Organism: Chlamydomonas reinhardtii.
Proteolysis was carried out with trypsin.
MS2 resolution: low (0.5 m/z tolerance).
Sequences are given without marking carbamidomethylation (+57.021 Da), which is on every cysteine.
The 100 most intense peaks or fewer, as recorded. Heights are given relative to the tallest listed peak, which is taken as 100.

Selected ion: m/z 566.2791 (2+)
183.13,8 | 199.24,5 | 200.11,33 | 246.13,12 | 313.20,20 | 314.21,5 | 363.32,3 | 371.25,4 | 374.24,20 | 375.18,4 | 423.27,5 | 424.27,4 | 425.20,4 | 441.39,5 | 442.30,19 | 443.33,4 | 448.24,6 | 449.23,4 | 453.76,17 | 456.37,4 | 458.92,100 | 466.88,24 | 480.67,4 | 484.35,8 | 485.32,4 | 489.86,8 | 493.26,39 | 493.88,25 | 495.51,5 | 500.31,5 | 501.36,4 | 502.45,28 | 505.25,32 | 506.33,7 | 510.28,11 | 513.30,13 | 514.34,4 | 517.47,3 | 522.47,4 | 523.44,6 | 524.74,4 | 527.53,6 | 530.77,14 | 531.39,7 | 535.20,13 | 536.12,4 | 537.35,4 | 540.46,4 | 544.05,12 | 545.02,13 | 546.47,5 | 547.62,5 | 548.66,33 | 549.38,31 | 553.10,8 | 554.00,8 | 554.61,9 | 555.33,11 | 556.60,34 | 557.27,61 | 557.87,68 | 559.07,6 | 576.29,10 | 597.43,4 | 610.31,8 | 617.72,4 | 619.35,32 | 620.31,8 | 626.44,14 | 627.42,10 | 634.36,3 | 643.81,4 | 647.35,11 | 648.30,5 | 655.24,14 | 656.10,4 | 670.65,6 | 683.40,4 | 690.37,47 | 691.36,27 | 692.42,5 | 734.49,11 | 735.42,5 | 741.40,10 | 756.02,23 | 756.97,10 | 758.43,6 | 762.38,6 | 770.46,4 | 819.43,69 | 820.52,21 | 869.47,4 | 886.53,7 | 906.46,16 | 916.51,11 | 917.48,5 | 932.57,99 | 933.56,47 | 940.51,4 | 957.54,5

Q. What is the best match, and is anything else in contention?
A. AQLEANMQAR
Conf.: high
Alternatives: none

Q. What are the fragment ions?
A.
183.13  b2-NH3+
200.11  b2+
246.13  y2+
313.20  b3+
374.24  y3+
375.18  y3+ 13C
425.20  b4-NH3+
442.30  b4+
443.33  b4+ 13C
466.88  y8++
505.25  y4+
506.33  y4+ 13C
513.30  b5+
514.34  b5+ 13C
530.77  y9++
557.27  prec-H2O++
610.31  b6-NH3+
619.35  y5+
620.31  y5+ 13C
690.37  y6+
691.36  y6+ 13C
741.40  b7-NH3+
758.43  b7+
819.43  y7+
820.52  y7+ 13C
869.47  b8-NH3+
886.53  b8+
932.57  y8+
933.56  y8+ 13C
940.51  b9-NH3+
957.54  b9+

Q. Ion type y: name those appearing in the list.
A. y2, y3, y4, y5, y6, y7, y8 and y9.

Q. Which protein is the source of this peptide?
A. Polyadenylate-binding protein (CHLRE_01g039300v5, A0A2K3E7A5), residues 389 to 398.